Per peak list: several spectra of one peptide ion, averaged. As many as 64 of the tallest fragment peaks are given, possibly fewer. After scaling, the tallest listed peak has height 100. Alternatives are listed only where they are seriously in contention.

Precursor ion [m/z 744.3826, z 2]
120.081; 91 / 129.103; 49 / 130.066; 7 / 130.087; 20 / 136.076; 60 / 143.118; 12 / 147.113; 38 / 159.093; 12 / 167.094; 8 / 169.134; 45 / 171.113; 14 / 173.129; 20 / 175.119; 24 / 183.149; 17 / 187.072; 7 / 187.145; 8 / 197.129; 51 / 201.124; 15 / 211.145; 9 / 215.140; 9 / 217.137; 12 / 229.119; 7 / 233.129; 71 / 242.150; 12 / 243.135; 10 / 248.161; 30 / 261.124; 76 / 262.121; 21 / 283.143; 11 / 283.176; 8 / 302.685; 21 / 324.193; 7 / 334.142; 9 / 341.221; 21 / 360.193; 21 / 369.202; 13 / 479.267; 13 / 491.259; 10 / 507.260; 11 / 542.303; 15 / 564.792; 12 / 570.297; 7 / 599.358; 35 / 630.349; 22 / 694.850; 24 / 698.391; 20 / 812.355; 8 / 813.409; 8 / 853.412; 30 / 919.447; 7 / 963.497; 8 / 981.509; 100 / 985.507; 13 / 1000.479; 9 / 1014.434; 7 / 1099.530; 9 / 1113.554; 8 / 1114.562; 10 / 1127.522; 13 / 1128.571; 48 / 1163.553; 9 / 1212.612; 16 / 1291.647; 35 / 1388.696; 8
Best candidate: VPYFPADAMLITK with a sodium ion in place of a proton (+21.982 Da); the site is not settled
Posterior probability: 99%
Assignments: 981.509 y9, 120.081 F immonium, 261.124 int. PY, 233.129 int. PY-CO, 136.076 Y immonium, 197.129 b2, 129.103 y1-H2O, 1128.571 y10, 169.134 a2, 147.113 y1, 1291.647 y11, 248.161 y2, 694.850 y12²⁺, 360.193 b3, 130.087 y1-NH3, 1127.522 b10, 479.267 a4, 564.792 y10²⁺, 507.260 b4, 491.259 y9²⁺, 215.140 int. IT, 1099.530 a10, 1388.696 y12, 963.497 y9-H2O, 812.355 b7, 187.145 int. IT-CO, 813.409 y7, 1014.434 b9

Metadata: The biological material was derived from Escherichia coli. Precursors were fragmented using HCD.